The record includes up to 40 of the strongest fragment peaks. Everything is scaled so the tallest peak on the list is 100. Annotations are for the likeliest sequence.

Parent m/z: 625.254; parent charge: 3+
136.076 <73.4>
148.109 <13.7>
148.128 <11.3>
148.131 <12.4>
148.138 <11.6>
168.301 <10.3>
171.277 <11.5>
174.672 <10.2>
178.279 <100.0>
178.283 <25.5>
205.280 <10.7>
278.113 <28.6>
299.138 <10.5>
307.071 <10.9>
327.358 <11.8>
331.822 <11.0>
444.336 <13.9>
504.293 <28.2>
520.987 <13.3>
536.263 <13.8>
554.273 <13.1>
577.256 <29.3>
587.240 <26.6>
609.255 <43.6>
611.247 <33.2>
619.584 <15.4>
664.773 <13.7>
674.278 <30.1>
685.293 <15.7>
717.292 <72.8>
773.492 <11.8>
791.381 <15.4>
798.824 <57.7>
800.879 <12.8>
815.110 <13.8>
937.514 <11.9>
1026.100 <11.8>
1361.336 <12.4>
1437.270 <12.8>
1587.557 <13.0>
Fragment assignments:
mz,ion
136.076,immonium Y
278.113,b3
577.256,y11-CH4SO^2
587.240,y15^3
609.255,y11^2
619.584,prec-NH3^3
664.773,y12-H2O^2
685.293,y13-CH4SO^2
717.292,y13^2
798.824,y14^2
Leading candidate: GGYYSEGPAAEM(ox)EM(ox)GHR (low)

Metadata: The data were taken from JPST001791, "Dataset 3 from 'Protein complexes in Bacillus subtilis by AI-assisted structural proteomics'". Sample origin: Bacillus subtilis subsp. subtilis str. 168. Experimental condition: strain: 168; material: cells, soluble proteome; treatment: in-cell crosslinking with DSSO; extract: crosslinked peptides enriched by cation exchange and size exclusion chromatography. Digest: trypsin. Spectra were acquired on Orbitrap Fusion Lumos.